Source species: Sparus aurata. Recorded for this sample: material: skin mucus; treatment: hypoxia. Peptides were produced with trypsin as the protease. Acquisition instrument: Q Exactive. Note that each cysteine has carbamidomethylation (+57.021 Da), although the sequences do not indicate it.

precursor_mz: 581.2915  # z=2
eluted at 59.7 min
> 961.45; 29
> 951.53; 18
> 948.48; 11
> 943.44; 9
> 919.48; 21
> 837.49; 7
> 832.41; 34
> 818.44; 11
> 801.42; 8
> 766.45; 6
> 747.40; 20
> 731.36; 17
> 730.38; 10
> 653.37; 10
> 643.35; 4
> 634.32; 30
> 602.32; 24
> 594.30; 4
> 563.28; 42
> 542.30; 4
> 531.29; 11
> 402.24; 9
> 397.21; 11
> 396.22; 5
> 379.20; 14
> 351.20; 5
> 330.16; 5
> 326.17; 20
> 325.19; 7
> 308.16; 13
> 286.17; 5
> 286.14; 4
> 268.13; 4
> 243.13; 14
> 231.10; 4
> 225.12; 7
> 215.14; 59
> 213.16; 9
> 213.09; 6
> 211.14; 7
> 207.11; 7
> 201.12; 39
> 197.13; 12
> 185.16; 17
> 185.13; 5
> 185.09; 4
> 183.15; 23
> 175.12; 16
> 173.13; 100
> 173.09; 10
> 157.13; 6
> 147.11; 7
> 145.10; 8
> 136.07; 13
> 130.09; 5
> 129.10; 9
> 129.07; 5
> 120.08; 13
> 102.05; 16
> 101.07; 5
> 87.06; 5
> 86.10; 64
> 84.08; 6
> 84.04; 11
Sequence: SLETEAENLR (confident)
Modifications: none
Theoretical neutral mass: 1160.5673 Da
Error: +1.0 ppm
Bond coverage: 7 of 9
Taxon: Sparus aurata
Neutral mass: 1160.568 Da
Order not fixed by the main ion series: S1-L2, N8-L9
Ions assigned: 173.13 = a2 | 86.10 = imm. L/I | 201.12 = b2 | 832.41 = y7 | 961.45 = y8 | 602.32 = y5 | 731.36 = y6 | 102.05 = imm. E | 175.12 = y1 | 531.29 = y4 | 84.04 = imm. E-H2O | 943.44 = y8-H2O | 402.24 = y3 | 330.16 = b3 | 87.06 = imm. N
Probably mixed in: EITALAPSTMK (2+, m/z 581.31): 147.11 = y1 | 243.13 = b2 | 379.20 = y3 | 563.28 = y5 | 634.32 = y6 | 747.40 = y7 | 818.44 = y8 | 919.48 = y9